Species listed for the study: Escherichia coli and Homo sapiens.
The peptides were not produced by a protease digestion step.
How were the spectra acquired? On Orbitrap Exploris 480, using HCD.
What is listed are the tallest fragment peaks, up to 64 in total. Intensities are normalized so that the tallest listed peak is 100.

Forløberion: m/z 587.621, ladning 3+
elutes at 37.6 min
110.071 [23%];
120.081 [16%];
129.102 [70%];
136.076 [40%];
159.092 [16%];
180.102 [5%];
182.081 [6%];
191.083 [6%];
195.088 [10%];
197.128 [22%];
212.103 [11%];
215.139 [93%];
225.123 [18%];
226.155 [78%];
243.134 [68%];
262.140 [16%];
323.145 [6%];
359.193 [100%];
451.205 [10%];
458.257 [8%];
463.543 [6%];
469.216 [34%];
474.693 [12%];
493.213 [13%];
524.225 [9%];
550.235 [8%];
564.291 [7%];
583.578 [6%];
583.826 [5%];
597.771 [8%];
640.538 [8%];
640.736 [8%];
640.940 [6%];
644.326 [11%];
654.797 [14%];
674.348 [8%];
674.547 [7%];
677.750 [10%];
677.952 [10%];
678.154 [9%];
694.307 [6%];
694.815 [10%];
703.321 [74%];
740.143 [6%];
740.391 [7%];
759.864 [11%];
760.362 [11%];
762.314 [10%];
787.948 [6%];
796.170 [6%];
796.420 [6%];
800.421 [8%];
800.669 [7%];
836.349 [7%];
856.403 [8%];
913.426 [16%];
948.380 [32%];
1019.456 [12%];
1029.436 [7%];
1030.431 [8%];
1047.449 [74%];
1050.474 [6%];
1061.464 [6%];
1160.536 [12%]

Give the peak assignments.
| m/z | ion |
|---|---|
| 262.140 | y2 |
| 359.193 | y3 |
| 180.102 | y3++ |
| 458.257 | y4 |
| 644.326 | y6 |
| 856.403 | y8 |
| 913.426 | y9 |
| 597.771 | y12++ |
| 654.797 | y13++ |
| 703.321 | y14++ |
| 469.216 | y14+++ |
| 759.864 | y15++ |
| 243.134 | b2 |
| 694.815 | y14-NH3++ |
| 225.123 | b2-H2O |
| 215.139 | a2 |
| 195.088 | int. GH |
| 197.128 | int. VP |
| 212.103 | int. PN |
| 226.155 | int. PK |
| 493.213 | int. PNSGH |
| 550.235 | int. PNSGHG |
| 110.071 | imm H |
| 760.362 | y15++ 13C |

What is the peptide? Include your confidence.
ELLPNSGHGPDGEVPKD
ID confidence: almost certain, 99%